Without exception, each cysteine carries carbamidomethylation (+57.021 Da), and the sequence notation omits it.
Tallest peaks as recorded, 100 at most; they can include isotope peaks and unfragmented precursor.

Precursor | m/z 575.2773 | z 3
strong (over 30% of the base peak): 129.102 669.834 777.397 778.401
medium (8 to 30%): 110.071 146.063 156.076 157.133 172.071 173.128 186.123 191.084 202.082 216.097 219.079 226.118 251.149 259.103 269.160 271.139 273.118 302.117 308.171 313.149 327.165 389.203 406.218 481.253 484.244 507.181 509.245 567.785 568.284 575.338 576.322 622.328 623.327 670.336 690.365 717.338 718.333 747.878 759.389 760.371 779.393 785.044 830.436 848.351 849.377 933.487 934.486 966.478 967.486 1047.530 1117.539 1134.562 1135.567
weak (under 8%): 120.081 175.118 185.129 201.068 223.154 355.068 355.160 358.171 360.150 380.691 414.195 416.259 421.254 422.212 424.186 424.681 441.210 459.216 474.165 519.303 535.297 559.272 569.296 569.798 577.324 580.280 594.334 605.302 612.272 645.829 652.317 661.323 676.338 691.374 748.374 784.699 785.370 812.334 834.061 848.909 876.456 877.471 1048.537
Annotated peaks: 110.071 [H immonium], 156.076 [y(1)], 191.084 [a(2)], 201.068 [b(2)-18], 219.079 [b(2)], 251.149 [y(2)-18], 259.103 [int. SNG], 269.160 [y(2)], 271.139 [int. NGV], 273.118 [int. TNG], 302.117 [b(3)-18], 308.171 [int. GLH], 358.171 [int. NGVS], 360.150 [int. STNG], 380.691 [y(7)-17^2], 389.203 [y(7)^2], 406.218 [y(3)], 421.254 [int. GLHL], 422.212 [int. NGLH], 474.165 [b(5)-17], 519.303 [y(4)], 559.272 [y(11)-17^2], 567.785 [y(11)^2], 568.284 [y(11)^2 13C], 645.829 [y(13)^2], 690.365 [y(6)], 691.374 [y(6) 13C], 759.389 [y(7)-18], 760.371 [y(7)-17], 777.397 [y(7)], 778.401 [y(7) 13C], 848.351 [b(9)], 933.487 [y(9)], 934.486 [y(9) 13C], 1047.530 [y(10)], 1048.537 [y(10) 13C], 1117.539 [y(11)-17], 1134.562 [y(11)], 1135.567 [y(11) 13C]
Top candidate: MSTNGVSNGVSNGLHLH
Est. probability: 0.99
PTMs: none | Calculated mass: 1722.8108 Da | Precursor mass error: -0.4 ppm | Intensity explained: 48% | Source protein: WD and tetratricopeptide repeats protein 1 (WDTC1, Q8N5D0) | Protein positions: 323-339 | Species: Homo sapiens | Order taken from the database: M1-S2, T3-N4, G5-V6, N12-G13

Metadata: The analysed material came from Homo sapiens. Fragmentation | HCD.